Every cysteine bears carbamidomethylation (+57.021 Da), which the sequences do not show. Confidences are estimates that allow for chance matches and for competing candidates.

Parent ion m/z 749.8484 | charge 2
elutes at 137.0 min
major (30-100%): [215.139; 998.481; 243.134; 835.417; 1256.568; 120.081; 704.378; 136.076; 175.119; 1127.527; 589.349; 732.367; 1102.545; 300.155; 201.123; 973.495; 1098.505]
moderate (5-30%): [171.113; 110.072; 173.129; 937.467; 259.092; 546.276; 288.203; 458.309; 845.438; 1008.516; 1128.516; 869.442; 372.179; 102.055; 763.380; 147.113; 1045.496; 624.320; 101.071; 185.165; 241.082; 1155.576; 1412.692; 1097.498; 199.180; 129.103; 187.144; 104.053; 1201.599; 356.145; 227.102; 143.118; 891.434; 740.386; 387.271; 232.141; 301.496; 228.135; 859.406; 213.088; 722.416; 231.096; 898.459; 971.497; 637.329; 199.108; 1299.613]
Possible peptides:
1. LEEEYMDMAVLR: very high, 99%
Modified residues: none | Monoisotopic mass: 1497.6844 Da | Error: -1.4 ppm | Matched intensity: 51% | Measured neutral mass: 1497.682 Da | Order taken from the database: L1-E2
Fragment ions:
102.055 E immonium
104.053 M immonium
136.076 Y immonium
143.118 internal AV-CO
171.113 internal AV
175.119 y1
215.139 a2
231.096 internal EE-CO
241.082 internal EE-H2O
243.134 b2
259.092 internal EE
288.203 y2
372.179 b3
387.271 y3
458.309 y4
589.349 y5
704.378 y6
835.417 y7
998.481 y8
1127.527 y9
1256.568 y10

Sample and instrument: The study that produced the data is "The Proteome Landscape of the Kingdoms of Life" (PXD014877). Conditions of this sample: organism: Gallus gallus; fraction: high-pH fraction 7. Proteolysis: trypsin. Precursors were fragmented using HCD; instrument: Q Exactive.